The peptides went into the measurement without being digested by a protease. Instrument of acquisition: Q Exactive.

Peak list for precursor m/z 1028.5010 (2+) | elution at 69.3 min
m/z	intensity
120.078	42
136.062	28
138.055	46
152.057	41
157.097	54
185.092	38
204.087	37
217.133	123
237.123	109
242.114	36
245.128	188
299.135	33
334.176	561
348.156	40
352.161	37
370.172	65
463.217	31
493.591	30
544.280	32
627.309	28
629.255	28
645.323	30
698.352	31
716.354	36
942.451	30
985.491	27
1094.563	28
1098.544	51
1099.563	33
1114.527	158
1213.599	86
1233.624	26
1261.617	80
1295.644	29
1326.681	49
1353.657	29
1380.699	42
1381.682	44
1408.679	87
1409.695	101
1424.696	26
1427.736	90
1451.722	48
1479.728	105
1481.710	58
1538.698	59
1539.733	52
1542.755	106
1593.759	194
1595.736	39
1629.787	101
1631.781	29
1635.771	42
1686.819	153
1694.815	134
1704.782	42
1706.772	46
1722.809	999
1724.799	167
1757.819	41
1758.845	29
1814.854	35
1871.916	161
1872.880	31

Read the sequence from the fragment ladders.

Precursor (2+) at m/z 1028.5010: neutral mass 2054.987 Da.

y series (read from the C-terminus; start 19.018, water plus a proton):
y2 237.123: +218.105 = a gap that could be A + F
y3 334.176: +97.053 = P
y4 463.217: +129.041 = E
y? 1114.527: +651.310 = residues not identified by this step
y? 1213.599: +99.072 = V
y? 1326.681: +113.082 = L/I
y? 1427.736: +101.055 = T
y? 1542.755: +115.019 = D
y? 1629.787: +87.032 = S
y? 1686.819: +57.032 = G
Step from the last y ion to MH+: 369.18 = residues not identified by this step

Reading from the N-terminal end, the b series starts at a proton (1.007):
b2 185.092: +184.085 = a gap that could be P + S
b3 242.114: +57.022 = G
b4 299.135: +57.021 = G
b5 370.172: +71.037 = A
b? 629.255: +259.083 = a gap that could be M + Q
b? 942.451: +313.196 = residues not identified by this step
b? 1098.544: +156.093 = R
b? 1261.617: +163.073 = Y
b? 1408.679: +147.062 = F
b? 1479.728: +71.049 = A
b? 1593.759: +114.031 = N
b? 1722.809: +129.050 = E
From the last b ion to the whole peptide (MH+, less water): 315.18 = residues not identified by this step

These singly charged ions give only part of the sequence: (184.085 Da)GGAGSDTLVRYFANEP(218.105 Da). L stands for leucine or isoleucine, which have the same mass.

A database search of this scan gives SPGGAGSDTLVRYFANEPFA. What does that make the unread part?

- SP: calculated 184.085, observed 184.085
- FA: calculated 218.106, observed 218.105
The peptide's calculated mass is 2054.970 Da.

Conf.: confident, 99%
Peaks accounted for: 1722.809 -> b17+, 334.176 -> y3+, 1593.759 -> b16+, 245.128 -> internal PF, 1114.527 -> y9+, 1686.819 -> y15+, 1694.815 -> a17+, 217.133 -> internal PF-CO, 237.123 -> y2+, 1542.755 -> y13+, 1479.728 -> b15+, 1629.787 -> y14+, 1427.736 -> y12+, 1408.679 -> b14+, 1213.599 -> y10+, 1261.617 -> b13+, 370.172 -> b5+, 157.097 -> a2+, 1098.544 -> b12+, 1326.681 -> y11+, 1451.722 -> a15+, 1704.782 -> b17-H2O+, 1380.699 -> a14+, 120.078 -> immonium F, 185.092 -> b2+, 352.161 -> b5-H2O+, 242.114 -> b3+, 1814.854 -> y17+, 299.135 -> b4+, 463.217 -> y4+, 942.451 -> b11+, 629.255 -> b8+, 1233.624 -> a13+